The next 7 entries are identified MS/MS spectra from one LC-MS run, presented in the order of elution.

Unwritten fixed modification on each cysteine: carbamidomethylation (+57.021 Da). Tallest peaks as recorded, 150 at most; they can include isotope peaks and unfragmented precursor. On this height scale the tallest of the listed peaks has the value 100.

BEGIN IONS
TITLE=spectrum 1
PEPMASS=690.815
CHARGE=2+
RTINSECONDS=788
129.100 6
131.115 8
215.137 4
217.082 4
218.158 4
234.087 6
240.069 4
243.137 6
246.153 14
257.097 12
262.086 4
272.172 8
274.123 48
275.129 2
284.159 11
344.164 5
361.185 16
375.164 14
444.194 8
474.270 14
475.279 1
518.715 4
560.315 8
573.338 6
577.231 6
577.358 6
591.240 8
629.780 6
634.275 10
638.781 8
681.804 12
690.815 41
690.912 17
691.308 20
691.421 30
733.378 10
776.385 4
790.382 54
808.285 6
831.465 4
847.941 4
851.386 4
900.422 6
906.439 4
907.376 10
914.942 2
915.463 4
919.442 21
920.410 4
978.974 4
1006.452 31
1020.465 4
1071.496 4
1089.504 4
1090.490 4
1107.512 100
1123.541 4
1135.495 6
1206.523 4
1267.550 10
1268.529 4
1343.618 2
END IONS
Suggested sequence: LCTSEGCVIDAR (high, 99%)
Explained intensity: 68%; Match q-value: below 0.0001; Order not fixed by the main ion series: none
Fragment matches:
- 217.082: SE internal
- 246.153: y2
- 262.086: CT internal
- 274.123: b2
- 275.129: b2 iso1
- 344.164: y3-NH3
- 361.185: y3
- 375.164: b3
- 444.194: b4-H2O
- 474.270: y4
- 573.338: y5
- 591.240: b5
- 634.275: y11++
- 681.804: prec-H2O++
- 690.815: prec++
- 733.378: y6
- 790.382: y7
- 808.285: b7
- 907.376: b8
- 919.442: y8
- 1006.452: y9
- 1020.465: b9
- 1089.504: y10-H2O
- 1090.490: y10-NH3
- 1107.512: y10
- 1135.495: b10
- 1206.523: b11
- 1267.550: y11

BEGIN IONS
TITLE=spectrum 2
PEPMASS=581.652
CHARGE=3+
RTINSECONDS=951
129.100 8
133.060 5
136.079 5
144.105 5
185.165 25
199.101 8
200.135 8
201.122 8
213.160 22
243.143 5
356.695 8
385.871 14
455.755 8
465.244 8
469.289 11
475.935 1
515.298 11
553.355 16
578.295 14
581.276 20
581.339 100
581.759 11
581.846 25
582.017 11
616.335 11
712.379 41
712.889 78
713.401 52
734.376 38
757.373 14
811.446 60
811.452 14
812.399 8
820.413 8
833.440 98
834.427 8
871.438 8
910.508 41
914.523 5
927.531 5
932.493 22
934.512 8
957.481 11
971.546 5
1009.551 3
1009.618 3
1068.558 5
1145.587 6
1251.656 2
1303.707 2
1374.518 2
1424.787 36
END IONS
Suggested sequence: RAQLENVVVSQDGLSK (fairly high, 90%)
Explained intensity: 34%; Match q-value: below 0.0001; Order not fixed by the main ion series: R1-L4, E5-N6, S10-K16
Fragment matches:
- 356.695: b6++
- 455.755: b8++
- 469.289: b4
- 712.379: b6
- 734.376: y7
- 811.446: b7
- 833.440: y8
- 910.508: b8
- 932.493: y9

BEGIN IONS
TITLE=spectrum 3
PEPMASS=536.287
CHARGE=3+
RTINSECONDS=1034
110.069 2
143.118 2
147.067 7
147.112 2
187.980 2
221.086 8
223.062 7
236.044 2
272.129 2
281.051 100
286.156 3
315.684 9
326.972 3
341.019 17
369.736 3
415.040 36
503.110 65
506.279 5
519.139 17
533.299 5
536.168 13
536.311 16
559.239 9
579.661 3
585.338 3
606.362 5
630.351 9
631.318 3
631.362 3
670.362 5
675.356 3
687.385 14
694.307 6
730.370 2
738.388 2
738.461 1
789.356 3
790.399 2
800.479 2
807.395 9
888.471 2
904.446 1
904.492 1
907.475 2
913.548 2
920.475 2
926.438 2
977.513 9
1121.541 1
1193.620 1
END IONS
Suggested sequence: AVPHDSSILGPASLSR (fairly high, 90%)
Explained intensity: 17%; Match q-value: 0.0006; Order not fixed by the main ion series: A1-P3, H4-S7, A12-R16
Fragment matches:
- 110.069: Imm-H
- 143.118: a2
- 315.684: y6++
- 533.299: y5
- 630.351: y6
- 670.362: y13++
- 687.385: y7
- 694.307: b7
- 807.395: b8
- 913.548: y9
- 920.475: b9
- 977.513: b10

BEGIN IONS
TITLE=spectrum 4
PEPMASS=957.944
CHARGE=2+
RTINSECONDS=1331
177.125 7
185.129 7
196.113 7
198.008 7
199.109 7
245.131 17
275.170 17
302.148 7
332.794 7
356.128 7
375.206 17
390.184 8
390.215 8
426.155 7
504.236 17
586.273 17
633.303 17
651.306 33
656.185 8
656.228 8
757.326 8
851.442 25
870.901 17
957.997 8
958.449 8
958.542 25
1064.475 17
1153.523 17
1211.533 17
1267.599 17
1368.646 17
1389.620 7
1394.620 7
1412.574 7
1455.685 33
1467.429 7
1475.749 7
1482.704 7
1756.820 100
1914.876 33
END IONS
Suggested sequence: ASPFGSTNSTNSIFGGDQK (fairly high, 90%)
Explained intensity: 54%; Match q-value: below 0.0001; Order not fixed by the main ion series: A1-S2, P3-G5, N8-N11, S12-I13, G15-D17, Q18-K19
Fragment matches:
- 245.131: PF internal
- 275.170: y2
- 375.206: IFGG internal
- 504.236: y5
- 633.303: y6-H2O
- 651.306: y6
- 851.442: y8
- 1064.475: b11
- 1267.599: y12
- 1368.646: y13
- 1394.620: b14-NH3
- 1455.685: y14
- 1756.820: y17

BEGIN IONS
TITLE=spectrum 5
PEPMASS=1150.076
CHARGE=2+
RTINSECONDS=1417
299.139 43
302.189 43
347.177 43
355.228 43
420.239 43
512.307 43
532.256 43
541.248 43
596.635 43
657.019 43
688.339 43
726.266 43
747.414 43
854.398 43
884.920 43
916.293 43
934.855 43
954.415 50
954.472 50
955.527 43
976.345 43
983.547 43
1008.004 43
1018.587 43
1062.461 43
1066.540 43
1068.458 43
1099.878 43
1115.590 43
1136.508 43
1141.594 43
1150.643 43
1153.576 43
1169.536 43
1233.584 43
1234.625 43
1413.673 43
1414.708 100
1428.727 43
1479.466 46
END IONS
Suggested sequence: LLQSTQQSPSYIVSSEMSVSK (fairly high, 90%)
Explained intensity: 14%; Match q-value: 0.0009; Order not fixed by the main ion series: L1-Q3, S4-S8, P9-Y11, I12-M17, S18-K21
Fragment matches:
- 355.228: b3
- 420.239: y4
- 1066.540: y10
- 1233.584: b11
- 1413.673: y13
- 1428.727: b13-NH3

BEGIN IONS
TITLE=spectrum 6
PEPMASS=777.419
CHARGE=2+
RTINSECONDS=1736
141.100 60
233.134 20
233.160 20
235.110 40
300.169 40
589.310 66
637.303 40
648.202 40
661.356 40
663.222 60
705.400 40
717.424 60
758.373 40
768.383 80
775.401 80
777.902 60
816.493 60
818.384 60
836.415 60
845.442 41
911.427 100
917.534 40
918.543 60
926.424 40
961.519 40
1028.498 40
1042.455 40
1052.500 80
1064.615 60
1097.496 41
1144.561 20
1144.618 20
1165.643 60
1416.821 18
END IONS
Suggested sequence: M[Oxidation]LQTFTVLTSGLAR (fairly high, 90%)
Explained intensity: 20%; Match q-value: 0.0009; Order not fixed by the main ion series: M1-Q3, L8-R14
Fragment matches:
- 233.134: a2
- 637.303: b5
- 717.424: y7
- 816.493: y8
- 917.534: y9
- 1064.615: y10
- 1165.643: y11

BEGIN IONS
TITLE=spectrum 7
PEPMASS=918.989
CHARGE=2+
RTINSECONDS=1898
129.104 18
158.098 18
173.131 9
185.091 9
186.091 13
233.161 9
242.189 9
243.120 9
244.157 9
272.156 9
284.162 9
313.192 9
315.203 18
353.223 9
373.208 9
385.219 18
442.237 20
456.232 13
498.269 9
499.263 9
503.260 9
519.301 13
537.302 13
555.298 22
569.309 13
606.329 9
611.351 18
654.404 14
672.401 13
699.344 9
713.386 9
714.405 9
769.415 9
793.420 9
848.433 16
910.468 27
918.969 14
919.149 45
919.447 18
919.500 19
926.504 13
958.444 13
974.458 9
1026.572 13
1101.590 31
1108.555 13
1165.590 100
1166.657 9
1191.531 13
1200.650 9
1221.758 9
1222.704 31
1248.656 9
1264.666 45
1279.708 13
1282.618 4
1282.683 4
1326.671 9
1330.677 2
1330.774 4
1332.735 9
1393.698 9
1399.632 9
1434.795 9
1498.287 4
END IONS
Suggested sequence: TVTTGLVGM[Oxidation]LETVGFAPK (fairly high, 90%)
Explained intensity: 32%; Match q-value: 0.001; Order not fixed by the main ion series: T1-T4, G5-L6, M9-V13, G14-F15, A16-K18
Fragment matches:
- 129.104: y1-H2O
- 173.131: a2
- 284.162: b3-H2O
- 315.203: y3
- 373.208: TTGL internal
- 442.237: b5-H2O
- 519.301: y5
- 672.401: b7
- 910.468: prec-NH3++
- 1108.555: y10
- 1165.590: y11
- 1264.666: y12
- 1434.795: y14

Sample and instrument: Sample conditions: organism: Schwanniomyces etchellsii; strain: CECT 11406; material: yeast cells. Protein cleavage by trypsin. The mass spectrometer used for acquisition was TripleTOF 6600+.